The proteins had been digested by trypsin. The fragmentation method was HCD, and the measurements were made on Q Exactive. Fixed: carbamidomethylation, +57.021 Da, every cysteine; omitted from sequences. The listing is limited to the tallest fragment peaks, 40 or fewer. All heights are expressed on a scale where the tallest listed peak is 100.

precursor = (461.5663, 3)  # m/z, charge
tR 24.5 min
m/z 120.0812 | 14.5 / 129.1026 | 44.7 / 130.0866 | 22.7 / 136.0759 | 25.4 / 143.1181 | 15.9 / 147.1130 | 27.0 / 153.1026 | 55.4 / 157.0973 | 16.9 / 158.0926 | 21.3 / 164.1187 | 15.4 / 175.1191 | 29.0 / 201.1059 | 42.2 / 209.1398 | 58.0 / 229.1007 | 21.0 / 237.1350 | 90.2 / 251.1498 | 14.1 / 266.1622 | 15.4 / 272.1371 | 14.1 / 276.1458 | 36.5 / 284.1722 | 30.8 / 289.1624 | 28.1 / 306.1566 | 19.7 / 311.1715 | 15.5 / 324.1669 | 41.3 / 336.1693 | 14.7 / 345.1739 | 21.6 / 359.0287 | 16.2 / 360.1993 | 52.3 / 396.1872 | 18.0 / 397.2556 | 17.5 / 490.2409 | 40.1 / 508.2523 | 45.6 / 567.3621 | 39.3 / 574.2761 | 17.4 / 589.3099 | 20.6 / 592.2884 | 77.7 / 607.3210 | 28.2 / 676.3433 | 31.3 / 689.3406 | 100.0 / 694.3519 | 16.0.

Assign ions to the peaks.
y1-NH3 158.0926
y1 175.1191
internal PM-CO 201.1059
a2 209.1398
internal PM 229.1007
b2 237.1350
y3-NH3 272.1371
y3 289.1624
b3-H2O 306.1566
b3 324.1669
y7-H2O++ 336.1693
y7++ 345.1739
y4 360.1993
b5-H2O 490.2409
b5 508.2523
y6-H2O 574.2761
b6-H2O 589.3099
y6 592.2884
b6 607.3210
b7-H2O 676.3433
y7 689.3406
b7 694.3519

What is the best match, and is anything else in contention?
HVSPSVSPMTAGGR, 99%

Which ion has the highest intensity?
Peak m/z 689.3406 -> y7: the last 7 residues (PMTAGGR), charge 1+.

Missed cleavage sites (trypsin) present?
None present.